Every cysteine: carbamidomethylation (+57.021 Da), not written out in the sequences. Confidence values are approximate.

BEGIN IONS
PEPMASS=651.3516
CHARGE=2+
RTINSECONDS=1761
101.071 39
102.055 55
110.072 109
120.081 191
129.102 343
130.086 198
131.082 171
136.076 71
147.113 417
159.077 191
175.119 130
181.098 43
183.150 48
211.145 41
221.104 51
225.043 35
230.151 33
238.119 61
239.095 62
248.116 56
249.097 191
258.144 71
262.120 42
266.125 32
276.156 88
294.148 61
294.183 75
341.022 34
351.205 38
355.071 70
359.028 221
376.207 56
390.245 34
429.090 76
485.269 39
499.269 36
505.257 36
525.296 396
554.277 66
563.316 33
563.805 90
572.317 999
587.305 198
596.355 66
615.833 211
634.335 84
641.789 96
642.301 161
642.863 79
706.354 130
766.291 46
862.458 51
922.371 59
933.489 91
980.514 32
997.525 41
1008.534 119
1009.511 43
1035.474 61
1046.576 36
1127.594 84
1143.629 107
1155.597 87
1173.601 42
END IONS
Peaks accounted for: 147.113 (y1), 294.183 (y2), 351.205 (y3), 706.354 (y8), 862.458 (y9), 933.489 (y10), 1046.576 (y11), 1143.629 (y12), 572.317 (y12²⁺), 615.833 (y13²⁺), 159.077 (b2), 596.355 (b6), 1008.534 (b12), 1155.597 (b13), 129.102 (y1-H2O), 130.086 (y1-NH3), 563.316 (y12-H2O²⁺), 563.805 (y12-NH3²⁺), 238.119 (b3-H2O), 131.082 (a2), 1127.594 (a13), 183.150 (internal-PL-CO), 211.145 (internal-PL), 262.120 (internal-GGF), 120.081 (Imm-F)
Rank 1: ASPLARPSGGGGFK [0.99]
Elemental formula: C57H92N18O17
Theoretical neutral mass: 1300.6888 Da
Error: -0.1 ppm
Intensity explained: 56%
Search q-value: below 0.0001
From protein: W2 domain-containing protein (Esi_0163_0043, D7FM33)
Position in protein: 412-425
Taxon: Ectocarpus siliculosus
Precursor neutral mass: 1300.689 Da
Order not fixed by the main ion series: P7-G11

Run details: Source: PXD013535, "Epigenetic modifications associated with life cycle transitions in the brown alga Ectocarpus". The sample was sourced from Ectocarpus siliculosus. The sample: strain: Ec32; material: histones from isolated nuclei; extract: acid-extracted histones, SDS-PAGE gel band, protease digest. Peptides were generated by digestion with trypsin. These are HCD spectra acquired on Q Exactive HF-X.